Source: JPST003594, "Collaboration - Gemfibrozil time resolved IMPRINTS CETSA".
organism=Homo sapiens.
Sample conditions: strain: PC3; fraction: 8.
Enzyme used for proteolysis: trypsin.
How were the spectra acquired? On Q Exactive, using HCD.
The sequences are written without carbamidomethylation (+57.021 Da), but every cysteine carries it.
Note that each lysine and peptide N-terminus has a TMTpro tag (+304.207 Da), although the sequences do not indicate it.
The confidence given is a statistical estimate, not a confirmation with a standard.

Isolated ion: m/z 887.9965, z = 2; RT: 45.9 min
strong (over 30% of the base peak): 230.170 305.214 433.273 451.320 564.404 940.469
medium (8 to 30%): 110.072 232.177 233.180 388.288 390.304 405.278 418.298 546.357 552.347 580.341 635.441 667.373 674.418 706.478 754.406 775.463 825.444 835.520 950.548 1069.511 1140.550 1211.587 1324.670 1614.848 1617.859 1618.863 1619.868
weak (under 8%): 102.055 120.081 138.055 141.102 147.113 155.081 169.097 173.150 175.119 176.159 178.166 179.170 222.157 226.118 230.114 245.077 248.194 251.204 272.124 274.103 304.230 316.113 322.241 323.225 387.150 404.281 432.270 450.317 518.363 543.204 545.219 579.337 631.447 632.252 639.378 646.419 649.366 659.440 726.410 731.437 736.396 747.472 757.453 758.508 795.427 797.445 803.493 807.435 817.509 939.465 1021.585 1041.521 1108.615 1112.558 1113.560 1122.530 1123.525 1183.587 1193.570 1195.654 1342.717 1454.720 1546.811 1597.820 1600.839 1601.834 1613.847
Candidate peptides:
1. QFSSADEAALK, probability 99%
Elemental formula: C66[13C]14H129N15[15N]4O25 | Mass error: +1.5 ppm | Explained intensity: 67% | Bond coverage: 10 of 10 | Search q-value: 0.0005 | Source protein: Methylcrotonoyl-CoA carboxylase beta chain, mitochondrial (MCCC2, Q9HCC0) | Organism: Homo sapiens | Neutral mass: 1773.978 Da | Order taken from the database: none
Fragment annotation:
451.320	y(1)
564.404	y(2)
635.441	y(3)
706.478	y(4)
835.520	y(5)
950.548	y(6)
1021.585	y(7)
1108.615	y(8)
1195.654	y(9)
1342.717	y(10)
433.273	b(1)
580.341	b(2)
667.373	b(3)
754.406	b(4)
825.444	b(5)
940.469	b(6)
1069.511	b(7)
1140.550	b(8)
1211.587	b(9)
1324.670	b(10)
817.509	y(5)-H2O
649.366	b(3)-H2O
736.396	b(4)-H2O
807.435	b(5)-H2O
1122.530	b(8)-H2O
1123.525	b(8)-NH3
1193.570	b(9)-H2O
405.278	a(1)
552.347	a(2)
639.378	a(3)
726.410	a(4)
797.445	a(5)
1041.521	a(7)
1112.558	a(8)
1183.587	a(9)
245.077	internal DE
272.124	internal EAA
274.103	internal SAD
316.113	internal ADE
387.150	internal ADEA
102.055	Imm-E
120.081	Imm-F
305.214	cleaved tag
1113.560	a(8) M+1